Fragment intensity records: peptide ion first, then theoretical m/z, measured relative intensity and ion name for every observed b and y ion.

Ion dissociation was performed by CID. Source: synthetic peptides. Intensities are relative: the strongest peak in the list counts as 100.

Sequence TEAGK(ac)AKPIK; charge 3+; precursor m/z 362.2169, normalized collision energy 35
[231.0975,15%] = b2
[392.2580,7%] = y7^2+
[427.7766,100%] = y8^2+
[469.7689,1%] = b9^2+
[492.2979,9%] = y9^2+

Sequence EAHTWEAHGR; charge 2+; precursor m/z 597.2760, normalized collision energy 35
[232.1404,11%] = y2
[338.1459,14%] = b3
[369.1993,16%] = y3
[439.1936,11%] = b4
[440.2365,26%] = y4
[497.2361,100%] = y8^2+
[510.2201,2%] = b9^2+
[532.7546,26%] = y9^2+
[569.2791,23%] = y5
[625.2729,5%] = b5
[754.3155,11%] = b6
[755.3583,60%] = y6
[825.3526,7%] = b7
[856.4060,54%] = y7
[962.4115,12%] = b8
[1019.4330,4%] = b9

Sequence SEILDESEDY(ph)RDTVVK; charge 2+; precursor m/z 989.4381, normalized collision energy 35
[330.1660,13%] = b3
[345.2496,8%] = y3
[443.2500,10%] = b4
[446.2973,36%] = y4
[538.2446,8%] = y8^2+
[558.2770,17%] = b5
[561.3243,11%] = y5
[602.7659,11%] = y9^2+
[646.2819,17%] = y10^2+
[687.3196,19%] = b6
[709.2796,9%] = b11^2+
[710.8032,36%] = y11^2+
[717.4254,17%] = y6
[766.7930,14%] = b12^2+
[768.3167,39%] = y12^2+
[817.3169,40%] = b13^2+
[824.8587,67%] = y13^2+
[866.8511,18%] = b14^2+
[881.4008,100%] = y14^2+
[903.3942,13%] = b8
[916.3853,24%] = b15^2+
[945.9221,21%] = y15^2+
[960.4550,80%] = y7
[1018.4211,14%] = b9
[1075.4819,33%] = y8
[1204.5245,7%] = y9
[1261.4508,2%] = b10
[1291.5566,51%] = y10
[1417.5519,16%] = b11
[1420.5991,16%] = y11
[1532.5789,80%] = b12
[1535.6261,23%] = y12
[1633.6265,11%] = b13
[1648.7102,5%] = y13
[1732.6949,44%] = b14
[1831.7633,49%] = b15

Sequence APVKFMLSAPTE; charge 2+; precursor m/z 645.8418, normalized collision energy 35
[249.1081,6%] = y2
[268.1656,2%] = b3
[346.1609,73%] = y3
[396.2605,4%] = b4
[417.1980,18%] = y4
[473.2650,2%] = b9^2+
[504.2300,15%] = y5
[512.2626,2%] = y9^2+
[521.7913,2%] = b10^2+
[543.3289,3%] = b5
[561.7968,2%] = y10^2+
[572.3152,10%] = b11^2+
[610.3232,6%] = y11^2+
[617.3141,18%] = y6
[674.3694,17%] = b6
[748.3546,4%] = y7
[787.4535,59%] = b7
[874.4855,28%] = b8
[895.4230,5%] = y8
[945.5226,100%] = b9
[1023.5179,5%] = y9
[1122.5863,2%] = y10
[1143.6230,2%] = b11

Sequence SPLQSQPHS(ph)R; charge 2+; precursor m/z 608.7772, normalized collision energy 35
[175.1190,2%] = y1
[298.1761,8%] = b3
[342.1173,5%] = y2
[396.1634,3%] = y6^2+
[426.2347,19%] = b4
[438.2221,2%] = b8^2+
[460.1927,4%] = y7^2+
[479.1762,11%] = y3
[513.2667,9%] = b5
[516.7347,41%] = y8^2+
[521.7213,2%] = b9^2+
[565.2611,13%] = y9^2+
[576.2290,100%] = y4
[641.3253,35%] = b6
[704.2875,1%] = y5
[738.3781,1%] = b7
[791.3196,20%] = y6
[875.4370,9%] = b8
[919.3782,2%] = y7
[1032.4623,3%] = y8
[1042.4353,4%] = b9

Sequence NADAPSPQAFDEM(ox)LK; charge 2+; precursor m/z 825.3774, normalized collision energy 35
[301.1143,7%] = b3
[372.1514,18%] = b4
[407.2323,2%] = y3
[469.2041,1%] = b5
[536.2748,5%] = y4
[547.7630,10%] = y9^2+
[556.2361,5%] = b6
[591.2790,1%] = y10^2+
[639.8054,42%] = y11^2+
[651.3018,13%] = y5
[675.3239,30%] = y12^2+
[732.8374,14%] = y13^2+
[768.3560,5%] = y14^2+
[781.3475,5%] = b8
[798.3702,10%] = y6
[852.3846,3%] = b9
[869.4073,11%] = y7
[997.4659,1%] = y8
[999.4531,5%] = b10
[1094.5187,39%] = y9
[1114.4800,4%] = b11
[1181.5507,7%] = y10
[1243.5226,1%] = b12
[1278.6035,100%] = y11
[1349.6406,9%] = y12
[1390.5580,1%] = b13
[1464.6675,2%] = y13
[1503.6421,3%] = b14